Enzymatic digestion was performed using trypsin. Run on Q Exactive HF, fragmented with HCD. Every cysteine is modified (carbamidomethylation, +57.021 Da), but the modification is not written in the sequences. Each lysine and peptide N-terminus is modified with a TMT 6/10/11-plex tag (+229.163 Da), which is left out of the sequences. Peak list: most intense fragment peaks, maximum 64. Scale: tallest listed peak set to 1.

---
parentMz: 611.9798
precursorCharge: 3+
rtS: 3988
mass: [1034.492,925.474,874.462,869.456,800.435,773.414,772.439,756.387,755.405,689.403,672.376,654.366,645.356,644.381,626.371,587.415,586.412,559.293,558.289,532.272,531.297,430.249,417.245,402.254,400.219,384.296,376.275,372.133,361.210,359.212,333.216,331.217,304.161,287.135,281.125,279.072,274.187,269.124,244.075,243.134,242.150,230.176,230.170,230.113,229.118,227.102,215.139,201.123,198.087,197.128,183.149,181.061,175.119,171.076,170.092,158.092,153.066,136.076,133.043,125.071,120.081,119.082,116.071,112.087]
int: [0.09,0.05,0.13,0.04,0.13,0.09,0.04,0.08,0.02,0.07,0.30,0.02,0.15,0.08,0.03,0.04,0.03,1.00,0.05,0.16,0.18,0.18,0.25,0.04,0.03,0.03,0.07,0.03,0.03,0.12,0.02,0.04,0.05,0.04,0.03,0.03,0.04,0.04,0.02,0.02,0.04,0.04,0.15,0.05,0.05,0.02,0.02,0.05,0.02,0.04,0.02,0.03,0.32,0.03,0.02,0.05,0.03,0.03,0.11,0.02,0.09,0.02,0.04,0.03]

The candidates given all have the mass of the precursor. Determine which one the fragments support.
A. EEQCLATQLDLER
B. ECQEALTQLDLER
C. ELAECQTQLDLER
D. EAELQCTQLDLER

It is D, EAELQCTQLDLER. Ion matches (b and y): 8 for A, 8 for B, 9 for C and 13 for D.

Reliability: 99%
Fragment ions:
m/z 175.119: y1 +R
m/z 304.161: y2 +E
m/z 417.245: y3 +L
m/z 532.272: y4 +D
m/z 645.356: y5 +L
m/z 773.414: y6 +Q
m/z 874.462: y7 +T
m/z 1034.492: y8 +C
m/z 359.212: b1 +E
m/z 430.249: b2 +A
m/z 559.293: b3 +E
m/z 672.376: b4 +L
m/z 800.435: b5 +Q
m/z 158.092: y1-NH3
m/z 287.135: y2-NH3
m/z 400.219: y3-NH3
m/z 755.405: y6-H2O
m/z 756.387: y6-NH3
m/z 654.366: b4-H2O
m/z 331.217: a1
m/z 402.254: a2
m/z 531.297: a3
m/z 644.381: a4
m/z 772.439: a5
m/z 201.123: internal LD-CO
m/z 215.139: internal EL-CO
m/z 229.118: internal LD
m/z 230.113: internal TQ
m/z 242.150: internal LQ
m/z 243.134: internal EL
m/z 112.087: imm. R-NH3
m/z 133.043: imm. C(cam)
m/z 230.170: intact tag